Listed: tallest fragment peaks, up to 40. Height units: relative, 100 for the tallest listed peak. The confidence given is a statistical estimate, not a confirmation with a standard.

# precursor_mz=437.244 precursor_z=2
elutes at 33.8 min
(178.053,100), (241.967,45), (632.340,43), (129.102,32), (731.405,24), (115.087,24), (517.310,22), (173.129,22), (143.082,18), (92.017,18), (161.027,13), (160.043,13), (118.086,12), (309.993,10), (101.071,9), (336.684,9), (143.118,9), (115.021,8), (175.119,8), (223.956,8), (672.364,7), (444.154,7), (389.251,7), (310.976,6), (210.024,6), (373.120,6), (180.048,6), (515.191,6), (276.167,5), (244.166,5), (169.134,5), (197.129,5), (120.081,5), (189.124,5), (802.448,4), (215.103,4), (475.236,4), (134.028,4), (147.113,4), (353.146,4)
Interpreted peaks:
* 175.12 = y1
* 276.17 = y2
* 389.25 = y3
* 517.31 = y4
* 632.34 = y5
* 731.41 = y6
* 802.45 = y7
* 143.08 = b2
* 115.09 = a2
* 101.07 = immonium Q
Peptide candidates:
* AAVDQLTR | 99%
Molecular formula: C36H64N12O13
Theoretical neutral mass: 872.4716 Da
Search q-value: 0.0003
Neutral mass: 872.473 Da

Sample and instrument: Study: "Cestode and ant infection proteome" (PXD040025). Taxonomy: Temnothorax nylanderi. The study asks how the cestode Anomotaenia brevis changes its ant intermediate host Temnothorax nylanderi, which lives longer and changes behaviour and colour when infected. Haemolymph proteomes of infected ants and uninfected ants were compared to find parasite-secreted proteins and shifts in host proteins. Digested with trypsin. Mass spectrometer: Q Exactive HF. Fragmentation method: HCD.